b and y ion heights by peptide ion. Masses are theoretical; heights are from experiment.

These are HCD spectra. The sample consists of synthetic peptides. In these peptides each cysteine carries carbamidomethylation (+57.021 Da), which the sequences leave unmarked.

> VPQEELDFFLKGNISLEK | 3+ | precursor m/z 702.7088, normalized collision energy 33
> mz[147.1128] = 41 <y1>
> mz[197.1284] = 24 <b2>
> mz[276.1554] = 21 <y2>
> mz[325.1870] = 2 <b3>
> mz[389.2395] = 15 <y3>
> mz[444.7611] = 18 <y8++>
> mz[454.2296] = 3 <b4>
> mz[476.2715] = 27 <y4>
> mz[501.3031] = 15 <y9++>
> mz[574.8373] = 4 <y10++>
> mz[583.2722] = 4 <b5>
> mz[589.3555] = 8 <y5>
> mz[648.3715] = 42 <y11++>
> mz[705.8850] = 12 <y12++>
> mz[760.4199] = 100 <y7>
> mz[762.4271] = 19 <y13++>
> mz[811.3832] = 17 <b7>
> mz[826.9484] = 20 <y14++>
> mz[888.5149] = 54 <y8>
> mz[891.4696] = 55 <y15++>
> mz[955.4989] = 32 <y16++>
> mz[958.4517] = 5 <b8>
> mz[1001.5990] = 29 <y9>
> mz[1004.0253] = 21 <y17++>
> mz[1148.6674] = 13 <y10>
> mz[1410.7627] = 9 <y12>

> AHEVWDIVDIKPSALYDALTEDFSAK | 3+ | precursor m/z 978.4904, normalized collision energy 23
> mz[147.1128] = 14 <y1>
> mz[209.1033] = 100 <b2>
> mz[305.1819] = 9 <y3>
> mz[338.1459] = 75 <b3>
> mz[437.2143] = 63 <b4>
> mz[452.2504] = 16 <y4>
> mz[567.2773] = 9 <y5>
> mz[623.2936] = 28 <b5>
> mz[653.8431] = 8 <b11++>
> mz[702.3695] = 15 <b12++>
> mz[738.3206] = 27 <b6>
> mz[745.8856] = 10 <b13++>
> mz[797.3676] = 22 <y7>
> mz[814.3961] = 70 <y15++>
> mz[837.9461] = 23 <b15++>
> mz[851.4046] = 36 <b7>
> mz[878.4436] = 37 <y16++>
> mz[910.4517] = 21 <y8>
> mz[919.4778] = 22 <b16++>
> mz[934.9857] = 62 <y17++>
> mz[950.4730] = 40 <b8>
> mz[976.9913] = 22 <b17++>
> mz[981.4888] = 26 <y9>
> mz[992.4991] = 20 <y18++>
> mz[1042.0333] = 30 <y19++>
> mz[1065.5000] = 53 <b9>
> mz[1069.0519] = 11 <b19++>
> mz[1096.5157] = 18 <y10>
> mz[1098.5753] = 30 <y20++>
> mz[1119.5757] = 14 <b20++>
> mz[1156.0889] = 40 <y21++>
> mz[1178.5841] = 56 <b10>
> mz[1249.1285] = 73 <y22++>
> mz[1259.5790] = 25 <y11>
> mz[1298.6627] = 62 <y23++>
> mz[1306.6790] = 13 <b11>
> mz[1363.1840] = 68 <y24++>
> mz[1372.6631] = 15 <y12>
> mz[1627.7850] = 57 <y15>

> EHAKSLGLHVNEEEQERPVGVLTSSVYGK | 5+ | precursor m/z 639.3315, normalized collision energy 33
> mz[147.1128] = 20 <y1>
> mz[204.1343] = 29 <y2>
> mz[267.1088] = 41 <b2>
> mz[277.1526] = 2 <y5++>
> mz[320.6687] = 3 <y6++>
> mz[338.1459] = 16 <b3>
> mz[362.1928] = 2 <b7++>
> mz[367.1976] = 57 <y3>
> mz[371.1925] = 6 <y7++>
> mz[418.7349] = 5 <b8++>
> mz[427.7346] = 2 <y8++>
> mz[466.2660] = 18 <y4>
> mz[482.2442] = 4 <b13+++>
> mz[487.2643] = 18 <b9++>
> mz[536.7985] = 15 <b10++>
> mz[553.2980] = 32 <y5>
> mz[555.3137] = 2 <y11++>
> mz[593.8200] = 8 <b11++>
> mz[640.3301] = 100 <y6>
> mz[658.3413] = 11 <b12++>
> mz[662.9924] = 10 <b17+++>
> mz[722.8626] = 4 <b13++>
> mz[728.3661] = 10 <b19+++>
> mz[741.3777] = 89 <y7>
> mz[747.3734] = 68 <b20+++>
> mz[780.3961] = 52 <b21+++>
> mz[818.0908] = 6 <b22+++>
> mz[836.4625] = 10 <b8>
> mz[851.4132] = 4 <b15++>
> mz[854.4618] = 9 <y8>
> mz[1120.5564] = 8 <b20++>
> mz[1170.0906] = 7 <b21++>

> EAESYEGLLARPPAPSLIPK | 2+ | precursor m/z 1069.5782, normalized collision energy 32
> mz[147.1128] = 10 <y1>
> mz[201.0870] = 4 <b2>
> mz[244.1656] = 100 <y2>
> mz[330.1296] = 5 <b3>
> mz[357.2496] = 6 <y3>
> mz[417.1616] = 4 <b4>
> mz[580.2249] = 3 <b5>
> mz[654.4185] = 3 <y6>
> mz[715.4481] = 2 <y14++>
> mz[766.2890] = 3 <b7>
> mz[879.3730] = 4 <b8>
> mz[905.0171] = 2 <y17++>
> mz[919.5612] = 8 <y9>
> mz[1075.6622] = 6 <y10>
> mz[1146.6993] = 9 <y11>
> mz[1219.5953] = 14 <b11>
> mz[1259.7834] = 8 <y12>
> mz[1429.8889] = 7 <y14>
> mz[1484.7380] = 4 <b14>
> mz[1558.9315] = 4 <y15>
> mz[1781.9069] = 4 <b17>
> mz[1894.9908] = 10 <b18>

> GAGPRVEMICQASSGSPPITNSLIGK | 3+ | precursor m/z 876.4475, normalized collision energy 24
> mz[147.1128] = 3 <y1>
> mz[204.1343] = 20 <y2>
> mz[317.2183] = 7 <y3>
> mz[430.3024] = 2 <y4>
> mz[456.2420] = 3 <b9++>
> mz[471.7846] = 6 <y9++>
> mz[517.3344] = 2 <y5>
> mz[520.3110] = 100 <y10++>
> mz[536.2573] = 7 <b10++>
> mz[538.3096] = 1 <b6>
> mz[563.8270] = 5 <y11++>
> mz[600.2866] = 16 <b11++>
> mz[631.3774] = 3 <y6>
> mz[635.8052] = 40 <b12++>
> mz[667.3522] = 4 <b7>
> mz[679.3212] = 14 <b13++>
> mz[722.8372] = 5 <b14++>
> mz[732.4250] = 11 <y7>
> mz[751.3480] = 6 <b15++>
> mz[794.8640] = 14 <b16++>
> mz[798.3927] = 9 <b8>
> mz[843.3903] = 2 <b17++>
> mz[911.4767] = 35 <b9>
> mz[942.5618] = 19 <y9>
> mz[948.4587] = 3 <b19++>
> mz[1039.6146] = 95 <y10>
> mz[1056.0040] = 2 <b21++>
> mz[1071.5074] = 12 <b10>
> mz[1099.5200] = 2 <b22++>
> mz[1126.6466] = 12 <y11>
> mz[1156.0621] = 3 <b23++>
> mz[1183.6681] = 25 <y12>
> mz[1199.5659] = 8 <b11>
> mz[1212.6041] = 2 <b24++>
> mz[1357.7322] = 19 <y14>
> mz[1428.7693] = 6 <y15>
> mz[1444.6671] = 2 <b14>
> mz[1501.6886] = 2 <b15>
> mz[1588.7206] = 21 <b16>

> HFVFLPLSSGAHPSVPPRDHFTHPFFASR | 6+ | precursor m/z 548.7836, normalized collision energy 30
> mz[175.1190] = 13 <y1>
> mz[285.1346] = 31 <b2>
> mz[322.6814] = 3 <b5++>
> mz[333.1881] = 4 <y3>
> mz[362.6925] = 61 <y6++>
> mz[371.2078] = 9 <b6++>
> mz[384.2030] = 31 <b3>
> mz[431.2219] = 4 <y7++>
> mz[480.2565] = 25 <y4>
> mz[493.2578] = 4 <b14+++>
> mz[531.2714] = 100 <b4>
> mz[543.2925] = 16 <b10++>
> mz[571.2866] = 10 <y14+++>
> mz[604.3094] = 8 <y15+++>
> mz[627.3250] = 16 <y5>
> mz[633.3201] = 13 <y16+++>
> mz[644.3555] = 76 <b5>
> mz[647.3406] = 7 <b12++>
> mz[665.6710] = 36 <y17+++>
> mz[711.3573] = 9 <y18+++>
> mz[724.3777] = 28 <y6>
> mz[754.0435] = 6 <y20+++>
> mz[783.0541] = 7 <y21+++>
> mz[812.0648] = 28 <y22+++>
> mz[856.4262] = 15 <y14++>
> mz[998.0028] = 16 <y17++>

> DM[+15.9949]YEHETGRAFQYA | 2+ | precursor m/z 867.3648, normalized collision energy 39
> mz[253.1183] = 20 <y2>
> mz[263.0696] = 100 <b2>
> mz[381.1768] = 3 <y3>
> mz[426.1329] = 17 <b3>
> mz[528.2453] = 2 <y4>
> mz[555.1755] = 4 <b4>
> mz[568.2273] = 5 <b9++>
> mz[590.2807] = 15 <y10++>
> mz[677.2800] = 3 <b11++>
> mz[692.2344] = 5 <b5>
> mz[736.3337] = 2 <y12++>
> mz[755.3835] = 5 <y6>
> mz[812.4050] = 30 <y7>
> mz[821.2770] = 4 <b6>
> mz[913.4526] = 76 <y8>
> mz[1042.4952] = 75 <y9>
> mz[1179.5542] = 49 <y10>
> mz[1308.5967] = 13 <y11>

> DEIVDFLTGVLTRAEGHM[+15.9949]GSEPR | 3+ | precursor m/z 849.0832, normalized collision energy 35
> mz[175.1190] = 4 <y1>
> mz[245.0768] = 100 <b2>
> mz[272.1717] = 33 <y2>
> mz[358.1609] = 43 <b3>
> mz[415.1847] = 1 <y7++>
> mz[443.6954] = 1 <y8++>
> mz[457.2293] = 7 <b4>
> mz[488.2463] = 1 <y4>
> mz[545.2678] = 3 <y5>
> mz[572.2562] = 5 <b5>
> mz[621.7858] = 1 <y11++>
> mz[672.3097] = 3 <y12++>
> mz[692.3032] = 1 <y6>
> mz[719.3246] = 3 <b6>
> mz[728.8517] = 6 <y13++>
> mz[778.3859] = 3 <y14++>
> mz[806.8967] = 18 <y15++>
> mz[832.4087] = 1 <b7>
> mz[857.4205] = 27 <y16++>
> mz[858.9438] = 2 <b16++>
> mz[886.3836] = 2 <y8>
> mz[913.9625] = 18 <y17++>
> mz[933.4564] = 1 <b8>
> mz[987.4967] = 17 <y18++>
> mz[1045.0103] = 36 <y19++>
> mz[1094.5444] = 25 <y20++>
> mz[1151.0864] = 4 <y21++>

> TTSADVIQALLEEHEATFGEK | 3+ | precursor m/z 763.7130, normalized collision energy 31
> mz[147.1128] = 100 <y1>
> mz[203.1026] = 61 <b2>
> mz[480.2453] = 25 <y4>
> mz[652.3301] = 25 <y6>
> mz[737.3646] = 28 <y13++>
> mz[781.3727] = 54 <y7>
> mz[801.3939] = 91 <y14++>
> mz[857.9360] = 74 <y15++>
> mz[964.9836] = 72 <y17++>
> mz[1044.0182] = 81 <y19++>
> mz[1176.5167] = 76 <y10>
> mz[1289.6008] = 70 <y11>
> mz[1402.6849] = 30 <y12>

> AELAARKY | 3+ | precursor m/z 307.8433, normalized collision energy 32
> mz[182.0812] = 5 <y1>
> mz[201.0870] = 8 <b2>
> mz[269.1608] = 3 <y4++>
> mz[304.6794] = 12 <y5++>
> mz[310.1761] = 10 <y2>
> mz[361.2214] = 3 <y6++>
> mz[466.2773] = 8 <y3>
> mz[537.3143] = 45 <y4>
> mz[608.3515] = 100 <y5>
> mz[721.4355] = 4 <y6>

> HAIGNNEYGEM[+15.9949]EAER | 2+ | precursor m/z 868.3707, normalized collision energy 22
> mz[209.1033] = 100 <b2>
> mz[322.1874] = 46 <b3>
> mz[493.2518] = 15 <b5>
> mz[736.3373] = 18 <b7>
> mz[764.3226] = 27 <y13++>
> mz[799.8412] = 49 <y14++>
> mz[837.3407] = 12 <y7>
> mz[899.4006] = 12 <b8>
> mz[1000.4041] = 32 <y8>
> mz[1085.4647] = 12 <b10>
> mz[1243.4895] = 19 <y10>
> mz[1414.5540] = 60 <y12>
> mz[1527.6381] = 90 <y13>

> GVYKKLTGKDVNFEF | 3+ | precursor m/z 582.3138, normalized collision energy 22
> mz[157.0972] = 2 <b2>
> mz[166.0863] = 57 <y1>
> mz[295.1288] = 7 <y2>
> mz[345.2209] = 1 <b6++>
> mz[545.8164] = 3 <b10++>
> mz[595.3506] = 7 <b11++>
> mz[652.3721] = 14 <b12++>
> mz[713.3904] = 2 <y12++>
> mz[725.9062] = 51 <b13++>
> mz[790.4276] = 100 <b14++>
> mz[794.9221] = 9 <y13++>

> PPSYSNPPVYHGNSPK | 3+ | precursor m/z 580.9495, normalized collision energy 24
> mz[147.1128] = 19 <y1>
> mz[244.1656] = 24 <y2>
> mz[320.1641] = 32 <y6++>
> mz[401.6957] = 33 <y7++>
> mz[502.2620] = 38 <y5>
> mz[548.2827] = 100 <y10++>
> mz[620.2933] = 24 <b11++>
> mz[639.3209] = 45 <y6>
> mz[646.2831] = 69 <b6>
> mz[749.3415] = 32 <b14++>
> mz[773.8679] = 18 <y14++>
> mz[802.3842] = 41 <y7>
> mz[822.3943] = 48 <y15++>
> mz[939.4570] = 24 <b9>
> mz[998.5054] = 20 <y9>

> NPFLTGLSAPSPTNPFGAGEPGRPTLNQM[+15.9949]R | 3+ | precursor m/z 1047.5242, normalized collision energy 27
> mz[175.1190] = 4 <y1>
> mz[212.1030] = 11 <b2>
> mz[359.1714] = 37 <b3>
> mz[472.2554] = 24 <b4>
> mz[573.3031] = 13 <b5>
> mz[593.3115] = 3 <y10++>
> mz[630.3246] = 10 <b6>
> mz[686.3435] = 3 <y12++>
> mz[721.8621] = 2 <y13++>
> mz[743.4086] = 20 <b7>
> mz[750.3728] = 3 <y14++>
> mz[830.4407] = 11 <b8>
> mz[872.4334] = 8 <y16++>
> mz[901.4778] = 10 <b9>
> mz[929.4548] = 2 <y17++>
> mz[1028.5051] = 8 <y19++>
> mz[1072.0211] = 5 <y20++>
> mz[1088.5630] = 31 <y9>
> mz[1120.5475] = 100 <y21++>
> mz[1156.0660] = 29 <y22++>
> mz[1185.6157] = 4 <y10>
> mz[1199.5820] = 52 <y23++>
> mz[1256.1240] = 7 <y24++>
> mz[1284.6348] = 19 <y25++>
> mz[1314.6583] = 4 <y11>
> mz[1335.1587] = 26 <y26++>
> mz[1391.7007] = 6 <y27++>